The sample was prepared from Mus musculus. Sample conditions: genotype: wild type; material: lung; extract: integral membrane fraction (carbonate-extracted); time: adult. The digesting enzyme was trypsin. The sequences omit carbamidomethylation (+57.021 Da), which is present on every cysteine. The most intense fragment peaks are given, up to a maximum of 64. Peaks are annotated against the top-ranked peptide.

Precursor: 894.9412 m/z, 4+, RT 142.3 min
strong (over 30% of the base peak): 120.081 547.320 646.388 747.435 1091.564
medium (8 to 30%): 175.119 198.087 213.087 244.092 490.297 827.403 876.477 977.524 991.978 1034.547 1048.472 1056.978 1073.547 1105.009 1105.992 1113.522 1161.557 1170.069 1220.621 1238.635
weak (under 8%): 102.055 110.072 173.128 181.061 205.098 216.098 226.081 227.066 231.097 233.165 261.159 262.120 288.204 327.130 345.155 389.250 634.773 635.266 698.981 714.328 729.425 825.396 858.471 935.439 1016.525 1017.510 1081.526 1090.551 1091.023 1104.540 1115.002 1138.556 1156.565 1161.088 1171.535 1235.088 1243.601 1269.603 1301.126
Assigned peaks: y1 = 175.119 | y2 = 288.204 | y3 = 389.250 | y4 = 490.297 | y5 = 547.320 | y6 = 646.388 | y7 = 747.435 | y8 = 876.477 | y9 = 977.524 | y10 = 1034.547 | y11 = 1091.564 | y12 = 1238.635 | b2 = 244.092 | b7 = 825.396 | b18(2+) = 1056.978 | b19(2+) = 1113.522 | b20(2+) = 1170.069 | b21(2+) = 1243.601 | y7-H2O = 729.425 | y12-H2O = 1220.621 | b2-H2O = 226.081 | b2-NH3 = 227.066 | b11-H2O(2+) = 634.773 | b11-NH3(2+) = 635.266 | b18-NH3(2+) = 1048.472 | b19-NH3(2+) = 1105.009 | b20-NH3(2+) = 1161.557 | b21-NH3(2+) = 1235.088 | a2 = 216.098 | int FG = 205.098 | int DP = 213.087 | int TE = 231.097 | int LF-CO = 233.165 | int LF = 261.159 | int FN = 262.120 | imm(E) = 102.055 | imm(H) = 110.072 | imm(F) = 120.081
Candidate: QDPLSHFNMDTLLM(ox)TTHNLLFGGTETVGTTLR (toss-up, 50%) or QDPLSHFNM(ox)DTLLMTTHNLLFGGTETVGTTLR (toss-up, 45%)
Source protein: Cytochrome P450 2F2 (Cyp2f2, P33267) | Neutral mass: 3575.736 Da